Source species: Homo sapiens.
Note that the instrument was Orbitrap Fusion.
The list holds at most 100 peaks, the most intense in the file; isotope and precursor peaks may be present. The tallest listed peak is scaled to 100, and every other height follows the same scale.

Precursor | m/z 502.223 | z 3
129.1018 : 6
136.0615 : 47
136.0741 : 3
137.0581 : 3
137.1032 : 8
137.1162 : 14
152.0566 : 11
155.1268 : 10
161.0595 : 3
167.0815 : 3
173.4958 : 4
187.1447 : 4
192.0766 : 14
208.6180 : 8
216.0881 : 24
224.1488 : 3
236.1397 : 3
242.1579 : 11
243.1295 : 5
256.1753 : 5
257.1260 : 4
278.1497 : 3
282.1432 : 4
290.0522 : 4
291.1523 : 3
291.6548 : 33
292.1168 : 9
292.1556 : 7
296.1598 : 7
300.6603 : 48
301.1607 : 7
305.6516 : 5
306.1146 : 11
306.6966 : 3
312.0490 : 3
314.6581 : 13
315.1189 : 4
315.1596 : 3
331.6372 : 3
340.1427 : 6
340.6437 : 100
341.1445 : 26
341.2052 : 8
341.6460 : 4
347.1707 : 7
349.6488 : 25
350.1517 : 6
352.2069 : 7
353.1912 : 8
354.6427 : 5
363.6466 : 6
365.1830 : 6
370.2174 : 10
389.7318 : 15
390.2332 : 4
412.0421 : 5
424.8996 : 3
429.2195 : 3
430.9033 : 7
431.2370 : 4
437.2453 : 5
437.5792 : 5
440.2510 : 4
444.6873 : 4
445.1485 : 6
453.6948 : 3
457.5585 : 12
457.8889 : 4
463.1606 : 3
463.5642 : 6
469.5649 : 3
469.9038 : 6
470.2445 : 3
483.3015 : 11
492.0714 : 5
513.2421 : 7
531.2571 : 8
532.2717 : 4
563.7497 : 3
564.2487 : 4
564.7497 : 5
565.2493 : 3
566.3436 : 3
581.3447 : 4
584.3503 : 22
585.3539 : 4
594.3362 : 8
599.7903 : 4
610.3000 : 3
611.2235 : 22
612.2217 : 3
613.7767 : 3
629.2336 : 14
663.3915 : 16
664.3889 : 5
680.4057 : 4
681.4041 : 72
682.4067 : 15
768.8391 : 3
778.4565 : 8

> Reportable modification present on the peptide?
Yes, a heavy SILAC label on R2, phosphorylation on S3, phosphorylation on S5 and a heavy SILAC label on K12.

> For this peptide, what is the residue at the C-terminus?
Residue: lysine (K).

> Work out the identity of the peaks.
155.13 y1; 242.16 y2; 370.22 y3; 483.30 y4; 584.35 y5; 681.40 y6; 341.21 y6++; 778.46 y7; 389.73 y7++; 296.16 b2; 463.16 b3; 137.12 y1-H2O; 224.15 y2-H2O; 352.21 y3-H2O; 353.19 y3-NH3; 566.34 y5-H2O; 663.39 y6-H2O; 513.24 y9-NH3++; 278.15 b2-H2O; 365.18 b3-H3PO4; 445.15 b3-H2O; 629.23 b5-H3PO4; 315.12 b5-H3PO4++; 363.65 b6-H3PO4++; 469.56 p-H3PO4+++; 440.25 int(PTIQ); 390.23 y7++ isotope; 585.35 y5 isotope; 664.39 y6-H2O isotope; 682.41 y6 isotope

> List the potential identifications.
ER[Label:13C(6)15N(4)]S[Phospho]PS[Phospho]PPTIQSK[Label:13C(6)15N(2)] (99%)

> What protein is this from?
Genetic suppressor element 1 (GSE1, Q14687), residues 824 to 835.

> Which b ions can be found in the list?
b2 and b3.

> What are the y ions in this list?
y1, y2, y3, y4, y5, y6 and y7.

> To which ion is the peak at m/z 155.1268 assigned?
m/z: 155.1268 | Ion: y1 | Description: the last residue (K), charge 1+